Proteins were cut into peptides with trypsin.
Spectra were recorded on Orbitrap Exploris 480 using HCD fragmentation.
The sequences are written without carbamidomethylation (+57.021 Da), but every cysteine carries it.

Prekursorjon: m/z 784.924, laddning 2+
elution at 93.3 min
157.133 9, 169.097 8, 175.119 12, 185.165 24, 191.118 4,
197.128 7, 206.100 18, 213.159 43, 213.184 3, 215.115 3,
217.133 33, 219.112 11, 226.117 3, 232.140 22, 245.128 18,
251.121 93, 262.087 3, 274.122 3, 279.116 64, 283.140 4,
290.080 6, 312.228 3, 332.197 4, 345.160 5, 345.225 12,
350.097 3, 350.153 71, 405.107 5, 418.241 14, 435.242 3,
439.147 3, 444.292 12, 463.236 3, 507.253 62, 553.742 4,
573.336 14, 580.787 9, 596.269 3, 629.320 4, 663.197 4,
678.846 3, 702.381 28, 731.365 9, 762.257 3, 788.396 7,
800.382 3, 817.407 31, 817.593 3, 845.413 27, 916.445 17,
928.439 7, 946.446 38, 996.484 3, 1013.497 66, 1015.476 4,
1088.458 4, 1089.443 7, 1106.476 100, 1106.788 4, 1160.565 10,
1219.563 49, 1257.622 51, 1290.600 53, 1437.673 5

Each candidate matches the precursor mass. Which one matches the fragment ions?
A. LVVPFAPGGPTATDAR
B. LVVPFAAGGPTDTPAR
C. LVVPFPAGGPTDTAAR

Option C: LVVPFPAGGPTDTAAR. Matched b and y fragment ions: 13 for A, 10 for B and 15 for C.

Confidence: very high
Explained peaks: y(1) (175.12), y(4) (418.24), y(7) (731.37), y(8) (788.40), y(9) (845.41), y(10) (916.45), y(11) (1013.50), y(11)^2 (507.25), y(12) (1160.57), y(12)^2 (580.79), y(13) (1257.62), y(13)^2 (629.32), y(14)^2 (678.85), b(2) (213.16), b(3) (312.23), y(11)-NH3 (996.48), a(2) (185.17), internal-PAG (226.12), internal-PAGG (283.14)
Likely co-fragmented peptide: MFALCEDEEVIGR, 2+, precursor 784.86. Ions: y(2) (232.14), b(2) (279.12), y(3) (345.23), b(3) (350.15), y(4) (444.29), b(4) (463.24), y(5) (573.34), y(6) (702.38), y(7) (817.41), y(8) (946.45), y(9) (1106.48), y(10) (1219.56), y(11) (1290.60), y(12) (1437.67)